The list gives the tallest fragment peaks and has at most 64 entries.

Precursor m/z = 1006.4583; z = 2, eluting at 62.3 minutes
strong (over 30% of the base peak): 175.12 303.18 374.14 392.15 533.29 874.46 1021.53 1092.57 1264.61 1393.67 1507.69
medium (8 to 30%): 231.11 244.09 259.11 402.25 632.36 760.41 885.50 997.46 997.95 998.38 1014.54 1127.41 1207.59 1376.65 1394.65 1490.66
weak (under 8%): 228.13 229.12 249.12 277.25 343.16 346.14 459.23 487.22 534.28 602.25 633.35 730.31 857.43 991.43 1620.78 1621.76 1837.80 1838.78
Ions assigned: y1 +R at 175.12, y2 +Q at 303.18, y3 +V at 402.25, y4 +M at 533.29, y5 +V at 632.36, y6 +Q at 760.41, y7 +N at 874.46, y8 +F at 1021.53, y9 +A at 1092.57, y10 +D at 1207.59, y11 +G at 1264.61, y12 +E at 1393.67, y13 +N at 1507.69, y14 +L at 1620.78, b3 +EFD at 392.15, b16 at 1837.80, y7-NH3 at 857.43, y12-NH3 at 1376.65, y13-NH3 at 1490.66, b2-H2O at 259.11, b3-H2O at 374.14, b4-H2O at 487.22, b5-NH3 at 602.25, b6-H2O at 730.31, a2 at 249.12, precursor-H2O²⁺ at 997.46, precursor-NH3²⁺ at 997.95, int LN at 228.13, int DL at 229.12, int NE at 244.09, int DLN at 343.16
Likeliest peptide: EFDLNEGDAFNQVMVQR (90%)
Calculated mass: 2010.9105 Da | Mass error: -4.2 ppm | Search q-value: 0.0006 | Protein match: Outer membrane protein assembly factor BamA (bamA, Q57CY5) | Location: 381-397 | Organism: Brucella abortus | Precursor neutral mass: 2010.902 Da | Residues the ladder does not order: E1-D3

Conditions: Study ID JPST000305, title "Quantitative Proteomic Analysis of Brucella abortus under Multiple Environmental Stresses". Origin (species): Brucella abortus. The sample: strain: 104-M; material: cells. Digestion of the proteins employed trypsin. Data acquired on Q Exactive.